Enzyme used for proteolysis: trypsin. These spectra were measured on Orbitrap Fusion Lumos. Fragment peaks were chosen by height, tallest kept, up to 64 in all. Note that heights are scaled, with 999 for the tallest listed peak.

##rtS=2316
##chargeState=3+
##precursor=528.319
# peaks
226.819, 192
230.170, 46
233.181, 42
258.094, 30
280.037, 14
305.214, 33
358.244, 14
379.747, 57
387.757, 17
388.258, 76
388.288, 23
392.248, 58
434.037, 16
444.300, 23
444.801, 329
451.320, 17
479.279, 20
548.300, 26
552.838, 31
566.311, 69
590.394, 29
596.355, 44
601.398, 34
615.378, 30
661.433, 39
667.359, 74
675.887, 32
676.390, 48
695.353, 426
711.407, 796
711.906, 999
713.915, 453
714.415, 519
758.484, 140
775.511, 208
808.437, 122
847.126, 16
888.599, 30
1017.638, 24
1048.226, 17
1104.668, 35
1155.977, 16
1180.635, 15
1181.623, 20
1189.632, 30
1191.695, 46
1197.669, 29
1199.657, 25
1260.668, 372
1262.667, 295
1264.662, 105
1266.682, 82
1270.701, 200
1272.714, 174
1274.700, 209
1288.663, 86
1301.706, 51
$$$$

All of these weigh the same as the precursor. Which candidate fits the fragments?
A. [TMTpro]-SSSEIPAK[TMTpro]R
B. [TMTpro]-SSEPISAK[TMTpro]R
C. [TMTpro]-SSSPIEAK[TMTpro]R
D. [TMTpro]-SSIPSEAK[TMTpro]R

Candidate A: [TMTpro]-SSSEIPAK[TMTpro]R.

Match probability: 0.99
Marked peaks: 305.214 -> intact tag; 379.747 -> y4-NH3++; 388.258 -> y4++; 392.248 -> b1; 444.801 -> y5++; 479.279 -> b2; 548.300 -> b3-H2O; 552.838 -> y7++; 566.311 -> b3; 590.394 -> y2-NH3; 596.355 -> y8++; 601.398 -> int(PAK[TMTpro]); 661.433 -> y3-NH3; 667.359 -> a4; 695.353 -> b4; 758.484 -> y4-NH3; 775.511 -> y4; 808.437 -> b5; 888.599 -> y5; 1017.638 -> y6; 1104.668 -> y7; 1191.695 -> y8